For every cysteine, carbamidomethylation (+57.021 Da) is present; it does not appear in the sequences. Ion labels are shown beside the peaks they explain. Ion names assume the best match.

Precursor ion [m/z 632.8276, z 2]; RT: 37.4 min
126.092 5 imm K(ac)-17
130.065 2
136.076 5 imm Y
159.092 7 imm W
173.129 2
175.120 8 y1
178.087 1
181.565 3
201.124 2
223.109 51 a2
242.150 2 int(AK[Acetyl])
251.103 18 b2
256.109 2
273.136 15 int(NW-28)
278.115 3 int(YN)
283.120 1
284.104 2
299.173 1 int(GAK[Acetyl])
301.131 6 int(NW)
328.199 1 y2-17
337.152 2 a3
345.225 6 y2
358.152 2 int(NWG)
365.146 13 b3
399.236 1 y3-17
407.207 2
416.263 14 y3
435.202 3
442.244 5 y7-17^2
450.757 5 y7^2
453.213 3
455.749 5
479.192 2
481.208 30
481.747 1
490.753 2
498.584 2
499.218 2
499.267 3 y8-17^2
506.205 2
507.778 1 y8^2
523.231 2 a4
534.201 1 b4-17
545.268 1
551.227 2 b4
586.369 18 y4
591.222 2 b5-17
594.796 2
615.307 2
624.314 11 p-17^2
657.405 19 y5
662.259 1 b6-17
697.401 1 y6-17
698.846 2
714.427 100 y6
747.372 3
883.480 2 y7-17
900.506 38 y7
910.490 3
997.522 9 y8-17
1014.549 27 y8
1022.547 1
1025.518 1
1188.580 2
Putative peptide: SYNWGAK[Acetyl]AK[Acetyl]R (confidence 90%)
Mass error: +3.7 ppm
Share of listed intensity explained: 82%
Species: Saccharomyces cerevisiae

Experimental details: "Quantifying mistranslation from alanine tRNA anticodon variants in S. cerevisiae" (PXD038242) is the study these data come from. The sample analysed here came from Saccharomyces cerevisiae. Conditions of this sample: material: cells; medium: medium lacking leucine and uracil. The proteins were cleaved with trypsin. Note that the data were acquired on Orbitrap Eclipse with HCD fragmentation.